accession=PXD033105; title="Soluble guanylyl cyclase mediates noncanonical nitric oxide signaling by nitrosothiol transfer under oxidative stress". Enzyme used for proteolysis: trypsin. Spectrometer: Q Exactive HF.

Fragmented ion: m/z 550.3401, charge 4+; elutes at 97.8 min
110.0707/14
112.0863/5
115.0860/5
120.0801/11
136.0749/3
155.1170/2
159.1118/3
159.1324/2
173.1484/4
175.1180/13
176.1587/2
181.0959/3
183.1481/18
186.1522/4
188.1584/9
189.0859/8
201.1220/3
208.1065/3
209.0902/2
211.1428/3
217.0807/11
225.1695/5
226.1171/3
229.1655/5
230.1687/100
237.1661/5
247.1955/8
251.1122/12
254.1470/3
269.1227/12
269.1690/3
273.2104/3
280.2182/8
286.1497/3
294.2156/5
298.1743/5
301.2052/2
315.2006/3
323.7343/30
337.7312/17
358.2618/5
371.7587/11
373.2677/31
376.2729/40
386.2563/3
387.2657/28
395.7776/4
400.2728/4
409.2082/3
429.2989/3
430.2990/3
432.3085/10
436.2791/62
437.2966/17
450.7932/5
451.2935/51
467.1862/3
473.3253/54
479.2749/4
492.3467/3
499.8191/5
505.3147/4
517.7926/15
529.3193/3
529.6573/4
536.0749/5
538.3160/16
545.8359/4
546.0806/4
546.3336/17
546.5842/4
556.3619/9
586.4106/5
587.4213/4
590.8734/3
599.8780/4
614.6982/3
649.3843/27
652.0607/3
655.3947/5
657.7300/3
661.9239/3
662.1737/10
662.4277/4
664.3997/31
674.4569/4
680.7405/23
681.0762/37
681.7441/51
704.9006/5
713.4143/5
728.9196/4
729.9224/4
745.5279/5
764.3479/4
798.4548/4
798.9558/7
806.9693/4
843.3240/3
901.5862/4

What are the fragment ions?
[(376.2729, "y1"), (473.3253, "y2"), (237.1661, "y2^2"), (586.4106, "y3"), (371.7587, "y4^2"), (436.2791, "y5^2"), (649.3843, "y9^2"), (713.4143, "y10^2"), (587.4213, "b1"), (294.2156, "b1^2"), (674.4569, "b2"), (337.7312, "b2^2"), (387.2657, "b3^2"), (901.5862, "b4"), (451.2935, "b4^2"), (499.8191, "b5^2"), (556.3619, "b6^2"), (599.8780, "b7^2"), (664.3997, "b8^2"), (728.9196, "b9^2"), (806.9693, "b10^2"), (538.3160, "b10^3"), (358.2618, "y1-H2O"), (704.9006, "y10-NH3^2"), (590.8734, "b7-H2O^2"), (655.3947, "b8-H2O^2"), (798.4548, "b10-NH3^2"), (745.5279, "a3"), (545.8359, "precursor-H2O^4"), (546.0806, "precursor-NH3^4"), (298.1743, "int. PIS"), (112.0863, "imm(R-NH3)"), (230.1687, "cleaved tag"), (798.9558, "b10-NH3^2 M+1")]

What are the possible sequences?
[+229.1629]-K[+229.1629]SVQPISEERIPK[+229.1629] (0.99)